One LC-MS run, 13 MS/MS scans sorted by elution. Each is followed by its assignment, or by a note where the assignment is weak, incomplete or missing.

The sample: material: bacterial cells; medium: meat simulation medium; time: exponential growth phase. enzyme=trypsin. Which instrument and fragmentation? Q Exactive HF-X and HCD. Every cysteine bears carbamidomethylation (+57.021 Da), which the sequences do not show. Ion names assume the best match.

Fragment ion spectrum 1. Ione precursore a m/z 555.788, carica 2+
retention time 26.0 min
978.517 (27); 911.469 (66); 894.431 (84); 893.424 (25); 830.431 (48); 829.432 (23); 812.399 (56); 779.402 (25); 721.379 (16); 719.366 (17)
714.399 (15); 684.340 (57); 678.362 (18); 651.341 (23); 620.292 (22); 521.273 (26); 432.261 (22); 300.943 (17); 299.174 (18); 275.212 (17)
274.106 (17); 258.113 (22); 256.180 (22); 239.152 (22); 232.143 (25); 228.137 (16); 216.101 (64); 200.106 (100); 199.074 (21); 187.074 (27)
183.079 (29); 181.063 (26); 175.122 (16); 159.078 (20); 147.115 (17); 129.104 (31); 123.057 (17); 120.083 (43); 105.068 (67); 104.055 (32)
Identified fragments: y1 +R = 175.122, y2 +G = 232.143, y5 +TST = 521.273, y6 +Y = 684.340, y7 +Q = 812.399, y8 +V = 911.469, b2 +AQ = 200.106, b3 +V = 299.174, b2-NH3 = 183.079
Best match: AQVQYTSTGR (prob. 0.75)
Neutral mass: 1109.561 Da

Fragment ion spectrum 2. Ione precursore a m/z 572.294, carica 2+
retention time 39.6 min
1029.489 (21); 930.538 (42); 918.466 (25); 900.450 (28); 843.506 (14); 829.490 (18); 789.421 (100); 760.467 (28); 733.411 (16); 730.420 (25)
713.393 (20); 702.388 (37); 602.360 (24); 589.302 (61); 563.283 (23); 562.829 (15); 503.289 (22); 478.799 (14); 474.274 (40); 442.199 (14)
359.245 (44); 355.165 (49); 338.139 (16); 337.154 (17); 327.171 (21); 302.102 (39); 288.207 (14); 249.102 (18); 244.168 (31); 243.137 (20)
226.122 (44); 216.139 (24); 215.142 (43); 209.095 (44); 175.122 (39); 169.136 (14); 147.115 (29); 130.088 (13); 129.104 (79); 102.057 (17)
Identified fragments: y1 +R = 175.122, y2 +L = 288.207, y3 +A = 359.245, y4 +D = 474.274, y5 +D = 589.302, y6 +L = 702.388, y7 +S = 789.421, y8 +E = 918.466, b2 +KN[Ammonia-loss] = 226.122, b3 +E = 355.165, b4 +S = 442.199, y8-H2O = 900.450, b2-NH3 = 209.095, b3-H2O = 337.154, b3-NH3 = 338.139, a3 = 327.171, parent-H2O(2+) = 563.283, DDA internal = 302.102, Imm-E = 102.057
Best match: KN[Ammonia-loss]ESLDDALR (prob. 0.40)
Neutral mass: 1142.573 Da

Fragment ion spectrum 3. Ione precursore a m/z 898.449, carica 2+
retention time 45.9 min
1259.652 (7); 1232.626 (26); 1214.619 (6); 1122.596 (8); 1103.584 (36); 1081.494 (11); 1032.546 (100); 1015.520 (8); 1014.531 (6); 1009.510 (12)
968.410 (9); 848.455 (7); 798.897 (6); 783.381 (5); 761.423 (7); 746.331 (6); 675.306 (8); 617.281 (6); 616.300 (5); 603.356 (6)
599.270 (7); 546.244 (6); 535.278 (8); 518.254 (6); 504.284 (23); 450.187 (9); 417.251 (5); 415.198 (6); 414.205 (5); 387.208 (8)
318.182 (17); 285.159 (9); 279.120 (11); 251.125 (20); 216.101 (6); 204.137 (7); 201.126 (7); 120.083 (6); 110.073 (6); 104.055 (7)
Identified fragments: y2 +GK = 204.137, y3 +N = 318.182, y4 +V = 417.251, y5 +S = 504.284, y6 +V = 603.356, y8 +GT = 761.423, y9 +S = 848.455, y11 +PS = 1032.546, y12 +A = 1103.584, y13 +E = 1232.626, b2 +MF = 279.120, b4 +NG = 450.187, y11-H2O = 1014.531, y11-NH3 = 1015.520, y13-H2O = 1214.619, b5-NH3 = 546.244, b7-NH3 = 746.331, a2 = 251.125, TV internal = 201.126, NGL internal = 285.159, NGLE internal = 414.205, Imm-M = 104.055, Imm-F = 120.083
Best match: MFNGLEAPSSGTVSVNGK picked at isotope +1 (prob. 0.85); alternatively MFN[Deamidated]GLEAPSSGTVSVNGK (prob. 0.15)
Neutral mass: 1794.883 Da (M+1 peak)

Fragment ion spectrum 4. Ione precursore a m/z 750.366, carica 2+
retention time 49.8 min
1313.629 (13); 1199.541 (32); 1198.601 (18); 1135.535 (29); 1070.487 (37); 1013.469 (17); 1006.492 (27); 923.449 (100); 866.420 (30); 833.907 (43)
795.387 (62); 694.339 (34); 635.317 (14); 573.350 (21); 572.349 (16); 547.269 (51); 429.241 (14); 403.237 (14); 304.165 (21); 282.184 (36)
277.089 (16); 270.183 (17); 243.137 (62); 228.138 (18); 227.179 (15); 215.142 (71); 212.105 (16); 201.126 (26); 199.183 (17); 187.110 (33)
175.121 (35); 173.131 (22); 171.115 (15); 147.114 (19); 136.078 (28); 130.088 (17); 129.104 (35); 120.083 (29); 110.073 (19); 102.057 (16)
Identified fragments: y1 +R = 175.121, y2 +E = 304.165, y4 +GW = 547.269, y5 +F = 694.339, y6 +T = 795.387, y7 +A = 866.420, y8 +G = 923.449, y9 +M[Oxidation] = 1070.487, b2 +VS = 187.110, b4 +IE = 429.241, y9-CH4SO = 1006.492, y10-CH4SO = 1135.535, b3-H2O = 282.184, SI-CO internal = 173.131, SI internal = 201.126, IE-CO internal = 215.142, IE internal = 243.137, EM[Oxidation] internal = 277.089, Imm-E = 102.057, Imm-F = 120.083
Best match: VSIEM[Oxidation]GATFGWER picked at isotope +1 (prob. 0.99)
Neutral mass: 1498.717 Da (M+1 peak)

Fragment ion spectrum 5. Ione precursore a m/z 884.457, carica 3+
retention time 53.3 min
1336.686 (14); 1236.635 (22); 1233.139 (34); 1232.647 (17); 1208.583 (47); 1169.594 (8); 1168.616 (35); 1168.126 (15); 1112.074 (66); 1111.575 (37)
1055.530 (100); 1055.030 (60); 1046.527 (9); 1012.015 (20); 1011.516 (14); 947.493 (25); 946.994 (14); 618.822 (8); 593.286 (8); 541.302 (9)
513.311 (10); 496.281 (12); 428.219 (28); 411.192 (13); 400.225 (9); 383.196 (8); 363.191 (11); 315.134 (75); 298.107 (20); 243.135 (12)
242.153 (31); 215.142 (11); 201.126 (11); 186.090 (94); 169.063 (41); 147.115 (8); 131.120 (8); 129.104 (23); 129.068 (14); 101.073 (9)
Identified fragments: y1 +K = 147.115, y3 +SE = 363.191, y5 +TE = 593.286, y10 = 1208.583, y11 +K = 1336.686, y16(2+) = 946.994, y17(2+) +E = 1011.516, y18(2+) +S = 1055.030, y19(2+) +L = 1111.575, y20(2+) +L = 1168.126, y21(2+) +E = 1232.647, b2 +GQ = 186.090, b3 +E = 315.134, b4 +L = 428.219, b5 +L = 541.302, y1-H2O = 129.104, b2-NH3 = 169.063, b3-NH3 = 298.107, b4-NH3 = 411.192, a4 = 400.225, a5 = 513.311, LS internal = 201.126, EL-CO internal = 215.142, QL internal = 242.153, EL internal = 243.135, Imm-Q = 101.073, y16(2+) 13C = 947.493, y17(2+) 13C = 1012.015, y18(2+) 13C = 1055.530, y19(2+) 13C = 1112.074, y21(2+) 13C = 1233.139
Best match: GQELLSESQLEVKPELFETESEK picked at isotope +2 (prob. 0.99)
Neutral mass: 2650.349 Da (M+2 peak)

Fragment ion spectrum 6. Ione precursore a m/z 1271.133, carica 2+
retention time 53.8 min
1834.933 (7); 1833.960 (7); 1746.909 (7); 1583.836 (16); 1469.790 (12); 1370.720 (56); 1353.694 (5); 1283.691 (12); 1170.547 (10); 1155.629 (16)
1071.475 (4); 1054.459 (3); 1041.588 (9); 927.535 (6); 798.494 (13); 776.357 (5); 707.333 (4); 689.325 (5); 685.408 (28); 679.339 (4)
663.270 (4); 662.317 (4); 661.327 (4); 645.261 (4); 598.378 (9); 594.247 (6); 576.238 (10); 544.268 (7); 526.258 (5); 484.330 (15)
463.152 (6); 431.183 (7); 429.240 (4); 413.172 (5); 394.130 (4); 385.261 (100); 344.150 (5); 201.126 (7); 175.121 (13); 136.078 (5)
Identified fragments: y1 +R = 175.121, y3 +PL = 385.261, y4 +V = 484.330, y5 +N = 598.378, y6 +S = 685.408, y7 +L = 798.494, y8 +E = 927.535, y9 +N = 1041.588, y10 +N = 1155.629, y11 +Q = 1283.691, y12 +S = 1370.720, y13 +V = 1469.790, y14 +N = 1583.836, y15 +Y = 1746.909, b2 +LS = 201.126, b4 +ID = 429.240, b5 +D = 544.268, b6 +Y = 707.333, b9 +SYN = 1071.475, b10 +V = 1170.547, y12-NH3 = 1353.694, b5-H2O = 526.258, b6-H2O = 689.325, b7-H2O = 776.357, b9-NH3 = 1054.459, a6 = 679.339, IDD internal = 344.150, DDY internal = 394.130, SIDD internal = 431.183, Imm-Y = 136.078
Best match: LSIDDYSYNVSQNNELSNVPLR picked at isotope +1 (prob. 0.99)
Neutral mass: 2540.251 Da (M+1 peak)

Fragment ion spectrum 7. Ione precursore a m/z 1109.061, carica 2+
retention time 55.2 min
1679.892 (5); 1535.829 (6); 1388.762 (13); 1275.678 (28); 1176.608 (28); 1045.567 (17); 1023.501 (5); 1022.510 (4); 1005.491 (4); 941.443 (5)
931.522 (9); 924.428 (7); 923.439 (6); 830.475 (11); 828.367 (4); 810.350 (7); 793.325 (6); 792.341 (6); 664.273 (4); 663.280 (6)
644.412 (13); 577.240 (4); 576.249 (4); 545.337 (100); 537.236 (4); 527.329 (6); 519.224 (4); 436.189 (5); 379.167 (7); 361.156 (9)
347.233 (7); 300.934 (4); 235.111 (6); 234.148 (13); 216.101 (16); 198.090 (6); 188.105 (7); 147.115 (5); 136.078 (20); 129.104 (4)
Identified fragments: y1 +K = 147.115, y2 +S = 234.148, y3 +L = 347.233, y5 +PT = 545.337, y6 +V = 644.412, y8 +GE = 830.475, y9 +T = 931.522, y10 +N = 1045.567, y11 +M = 1176.608, y12 +V = 1275.678, y13 +I = 1388.762, y14 +F = 1535.829, y16 +GS = 1679.892, b2 +NT = 216.101, b3 +Y = 379.167, b4 +G = 436.189, b5 +T = 537.236, b8 +GSF = 828.367, b9 +I = 941.443, y1-H2O = 129.104, y5-H2O = 527.329, b2-H2O = 198.090, b3-H2O = 361.156, b5-H2O = 519.224, b6-H2O = 576.249, b7-H2O = 663.280, b7-NH3 = 664.273, b8-H2O = 810.350, b9-H2O = 923.439, b9-NH3 = 924.428, b10-H2O = 1022.510, b10-NH3 = 1023.501, a2 = 188.105, SF internal = 235.111, Imm-Y = 136.078
Best match: NTYGTGSFIVMNTGEVPTLSK picked at isotope +1 (prob. 0.99)
Neutral mass: 2216.107 Da (M+1 peak)

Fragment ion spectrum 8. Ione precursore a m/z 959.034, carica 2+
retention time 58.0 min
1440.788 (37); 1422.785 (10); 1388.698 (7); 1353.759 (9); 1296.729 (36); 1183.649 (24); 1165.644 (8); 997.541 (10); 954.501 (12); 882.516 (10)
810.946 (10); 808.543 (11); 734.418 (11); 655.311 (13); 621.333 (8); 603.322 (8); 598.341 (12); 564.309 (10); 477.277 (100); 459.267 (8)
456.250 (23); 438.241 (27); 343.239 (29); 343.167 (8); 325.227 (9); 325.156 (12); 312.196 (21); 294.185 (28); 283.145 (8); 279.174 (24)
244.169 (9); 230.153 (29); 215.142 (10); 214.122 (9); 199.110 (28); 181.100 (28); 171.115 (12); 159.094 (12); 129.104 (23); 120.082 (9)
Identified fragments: y2 +LF = 279.174, y4 +PT = 477.277, y5 +S = 564.309, y6 +G = 621.333, y7 +I = 734.418, b2 +TK = 230.153, b3 +I = 343.239, b9 = 882.516, b10 +D = 997.541, b12 +SV = 1183.649, b13 +I = 1296.729, b14 +G = 1353.759, b15 +S = 1440.788, y4-H2O = 459.267, y6-H2O = 603.322, b3-H2O = 325.227, b12-H2O = 1165.644, b15-H2O = 1422.785, b17-H2O(2+) = 810.946, AV internal = 171.115, PT-H2O internal = 181.100, PT internal = 199.110, TL internal = 215.142, PAN internal = 283.145, PTL-H2O internal = 294.185, PTL internal = 312.196, GSPT internal = 343.167, Imm-F = 120.082
Best match: TKIPANSAVDSVIGSPTLF (prob. 0.98)
Neutral mass: 1916.053 Da

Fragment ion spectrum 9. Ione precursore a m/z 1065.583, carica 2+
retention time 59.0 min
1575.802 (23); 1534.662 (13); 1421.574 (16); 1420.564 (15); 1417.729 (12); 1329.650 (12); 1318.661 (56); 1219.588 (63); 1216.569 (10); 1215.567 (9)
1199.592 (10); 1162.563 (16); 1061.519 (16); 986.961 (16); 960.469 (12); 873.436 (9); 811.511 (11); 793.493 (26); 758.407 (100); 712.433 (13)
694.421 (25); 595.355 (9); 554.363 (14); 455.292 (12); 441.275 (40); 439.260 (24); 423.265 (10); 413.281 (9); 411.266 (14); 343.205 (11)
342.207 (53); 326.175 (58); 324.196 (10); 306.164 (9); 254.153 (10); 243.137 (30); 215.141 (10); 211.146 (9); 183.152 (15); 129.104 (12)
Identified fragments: y2 +MR = 306.164, y6 = 758.407, y7 +D = 873.436, y8 +S = 960.469, y9 +T = 1061.519, y10 +T = 1162.563, y11 +G = 1219.588, y12 +V = 1318.661, y13 +V = 1417.729, y15 +GT = 1575.802, b2 +EL = 243.137, b3 +V = 342.207, b4 +V = 441.275, b5 +L = 554.363, b7 +GT = 712.433, b3-H2O = 324.196, b4-H2O = 423.265, b7-H2O = 694.421, b8-H2O = 793.493, a2 = 215.141, a4 = 413.281
Best match: ELVVLGTVVGTTSDPQNLMR picked at isotope +1 (prob. 0.99)
Neutral mass: 2129.151 Da (M+1 peak)

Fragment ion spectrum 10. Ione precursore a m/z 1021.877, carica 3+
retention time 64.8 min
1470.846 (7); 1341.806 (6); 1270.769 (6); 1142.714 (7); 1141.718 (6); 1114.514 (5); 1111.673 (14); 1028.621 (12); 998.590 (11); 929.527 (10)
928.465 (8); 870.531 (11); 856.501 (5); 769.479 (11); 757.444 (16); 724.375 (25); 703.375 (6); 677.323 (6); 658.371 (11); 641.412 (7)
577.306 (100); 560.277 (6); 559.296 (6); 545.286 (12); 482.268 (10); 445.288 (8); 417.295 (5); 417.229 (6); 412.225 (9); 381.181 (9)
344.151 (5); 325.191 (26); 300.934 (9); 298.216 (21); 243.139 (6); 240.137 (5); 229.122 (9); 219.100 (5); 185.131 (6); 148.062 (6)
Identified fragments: y4 = 417.229, y5 +Q = 545.286, y6 +L = 658.371, y7 +V = 757.444, y8 +I = 870.531, y9 +Q = 998.590, y10 +L = 1111.673, b3 +EDV = 344.151
Best match: EDVVEINCHGGITSVNQVLQIVLQNGAR picked at isotope +1 (prob. 0.60); alternatively EDVVEINCHGGITSVNQVLQLVLQNGAR picked at isotope +1 (prob. 0.30)
Neutral mass: 3062.609 Da (M+1 peak)

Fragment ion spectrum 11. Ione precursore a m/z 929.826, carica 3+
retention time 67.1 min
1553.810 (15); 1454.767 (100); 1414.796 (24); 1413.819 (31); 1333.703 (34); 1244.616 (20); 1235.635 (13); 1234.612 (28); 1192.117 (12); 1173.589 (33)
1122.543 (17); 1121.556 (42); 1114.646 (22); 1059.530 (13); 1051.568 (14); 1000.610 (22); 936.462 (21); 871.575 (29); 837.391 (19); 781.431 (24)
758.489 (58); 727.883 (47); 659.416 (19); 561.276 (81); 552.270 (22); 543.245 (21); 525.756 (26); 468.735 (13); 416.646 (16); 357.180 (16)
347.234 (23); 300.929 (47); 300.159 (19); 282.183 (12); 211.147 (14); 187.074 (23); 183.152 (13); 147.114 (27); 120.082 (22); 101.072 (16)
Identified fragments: y7 = 781.431, y9 +MF = 1059.530, y10 +N = 1173.589, y11 +A = 1244.616, y13 +PL = 1454.767, y13(2+) = 727.883, y14 +V = 1553.810, b8 = 837.391, b9 +V = 936.462, b9(2+) = 468.735, b10(2+) +N = 525.756, b11 +A = 1121.556, b11(2+) = 561.276, b12 +I = 1234.612, b13 +V = 1333.703, b11-H2O(2+) = 552.270, PL-CO internal = 183.152, PL internal = 211.147, PLA internal = 282.183, Imm-Q = 101.072, Imm-F = 120.082
Best match: EAHGNSQIVNAIVPLANMFGYATTLR (prob. 0.90)
Neutral mass: 2786.456 Da

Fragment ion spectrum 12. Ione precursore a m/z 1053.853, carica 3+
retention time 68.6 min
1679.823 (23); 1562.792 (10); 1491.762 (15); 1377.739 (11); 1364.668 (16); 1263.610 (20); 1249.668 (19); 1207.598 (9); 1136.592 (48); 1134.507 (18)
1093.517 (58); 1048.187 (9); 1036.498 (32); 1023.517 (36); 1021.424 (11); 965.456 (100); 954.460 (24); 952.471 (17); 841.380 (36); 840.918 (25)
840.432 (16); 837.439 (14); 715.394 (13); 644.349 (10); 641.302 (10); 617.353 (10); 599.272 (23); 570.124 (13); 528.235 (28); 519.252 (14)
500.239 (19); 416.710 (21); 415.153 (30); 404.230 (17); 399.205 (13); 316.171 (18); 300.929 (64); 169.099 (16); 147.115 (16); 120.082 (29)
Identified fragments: y4 = 404.230, y5 +D = 519.252, y8 +PYW = 965.456, y9 +A = 1036.498, y10 +G = 1093.517, y12 +GL = 1263.610, y13 +T = 1364.668, y16 +PAF = 1679.823, y16(2+) = 840.432, b3 +IAM = 316.171, b10 = 1021.424, b11 +I = 1134.507, Imm-F = 120.082
Best match: IAMESTSADDIFVVPAFTGLGAPYWDSAAR picked at isotope +1 (prob. 0.90)
Neutral mass: 3158.537 Da (M+1 peak)

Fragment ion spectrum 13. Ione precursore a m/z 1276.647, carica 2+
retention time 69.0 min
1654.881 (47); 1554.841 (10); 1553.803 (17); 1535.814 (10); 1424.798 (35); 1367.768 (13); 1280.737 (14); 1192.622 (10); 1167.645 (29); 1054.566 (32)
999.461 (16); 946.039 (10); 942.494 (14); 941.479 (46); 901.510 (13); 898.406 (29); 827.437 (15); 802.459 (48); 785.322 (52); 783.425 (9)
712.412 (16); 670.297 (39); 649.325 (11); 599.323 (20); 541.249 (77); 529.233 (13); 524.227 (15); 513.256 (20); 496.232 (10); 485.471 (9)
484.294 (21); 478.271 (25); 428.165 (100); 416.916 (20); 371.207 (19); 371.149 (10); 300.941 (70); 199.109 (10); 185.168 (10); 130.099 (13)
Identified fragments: y3 +HSK = 371.207, y4 +L = 484.294, y5 +D = 599.323, y6 +I = 712.412, y7 +D = 827.437, y8 +N = 941.479, y9 +I = 1054.566, y10 +L = 1167.645, y11 +L = 1280.737, y12 +S = 1367.768, y13 +G = 1424.798, y15 +TE = 1654.881, b3 +CIN[Ammonia-loss] = 371.149, b4 +G = 428.165, b5 +L = 541.249, b6 +E = 670.297, b7 +D = 785.322, b8 +I = 898.406, b9 +T = 999.461, y14-H2O = 1535.814, b5-NH3 = 524.227, a5 = 513.256
Best match: CIN[Ammonia-loss]GLEDITEGSLLINDIDLHSK (prob. 0.70)
Neutral mass: 2551.279 Da